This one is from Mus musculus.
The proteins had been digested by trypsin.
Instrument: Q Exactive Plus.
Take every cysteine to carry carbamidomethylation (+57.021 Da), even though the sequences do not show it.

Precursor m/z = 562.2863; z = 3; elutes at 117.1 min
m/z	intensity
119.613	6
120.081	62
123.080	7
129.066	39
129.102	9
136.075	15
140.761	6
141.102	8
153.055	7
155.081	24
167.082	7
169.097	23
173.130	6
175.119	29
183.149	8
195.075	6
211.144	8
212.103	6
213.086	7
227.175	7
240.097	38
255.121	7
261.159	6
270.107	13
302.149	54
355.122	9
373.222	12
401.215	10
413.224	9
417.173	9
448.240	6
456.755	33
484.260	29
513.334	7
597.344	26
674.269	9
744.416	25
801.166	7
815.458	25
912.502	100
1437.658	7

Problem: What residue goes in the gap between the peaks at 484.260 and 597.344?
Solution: The spacing of 113.084 matches leucine or isoleucine (L/I), whose residue mass is 113.084.

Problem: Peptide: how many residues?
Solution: 15 residues in total.

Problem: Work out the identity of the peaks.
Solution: y1 +R 175.119, y3 +TH 413.224, y4 +A 484.260, y5 +L 597.344, y6 +F 744.416, y8 +PA 912.502, y8^2 456.755, b6 674.269, y8-17^2 448.240, b2-18 240.097, b3-18 355.122, PA-28 internal 141.102, PG internal 155.081, PA internal 169.097, DP internal 213.086, FL internal 261.159, DPG internal 270.107, PGF internal 302.149, PGFV internal 401.215, DPGF internal 417.173, imm(F) 120.081

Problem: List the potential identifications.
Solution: EQDPGFVPAFLATHR (near certain)

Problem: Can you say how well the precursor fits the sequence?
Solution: A theoretical m/z of 562.2862 puts the error at +0.1 ppm.